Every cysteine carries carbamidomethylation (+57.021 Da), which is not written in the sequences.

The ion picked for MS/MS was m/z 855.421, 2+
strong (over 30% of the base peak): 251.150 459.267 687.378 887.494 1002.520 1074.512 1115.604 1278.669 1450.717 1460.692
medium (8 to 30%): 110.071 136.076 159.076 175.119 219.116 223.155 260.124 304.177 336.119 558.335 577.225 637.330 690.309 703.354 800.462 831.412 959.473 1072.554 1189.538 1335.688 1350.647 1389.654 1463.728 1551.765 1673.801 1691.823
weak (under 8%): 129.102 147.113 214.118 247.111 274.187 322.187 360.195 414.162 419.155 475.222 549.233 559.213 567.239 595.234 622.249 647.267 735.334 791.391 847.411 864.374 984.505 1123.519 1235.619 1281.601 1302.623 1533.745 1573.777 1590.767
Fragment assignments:
y1	175.119
y6	703.354
y7	831.412
y8	959.473
y9	1072.554
y10	1235.619
y11	1350.647
y12	1463.728
b2	247.111
b3	360.195
b4	475.222
a2	219.116
imm. Y	136.076
Match: M[+15.9949]VLDYLQQPSCLAR (highly likely, 90%)
Molecular formula: C73H120N20O23S2
Monoisotopic mass: 1708.8277 Da
Explained intensity: 13%
Measured neutral mass: 1708.827 Da
Order not fixed by the main ion series: M1-V2, P9-A13

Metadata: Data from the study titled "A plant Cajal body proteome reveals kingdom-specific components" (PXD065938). In terms of species, the sample is from Nicotiana benthamiana. Sample details: material: leaf nuclear fractions and isolated Cajal bodies; extract: fluorescence-activated sorted nuclei and particles, crosslink reversed; method: label-free, Orbitrap Exploris 480, top20 HCD; pooled peak list. Peptides were produced with trypsin as the protease. Fragments with a clear isotope pattern were recalculated as singly charged ions.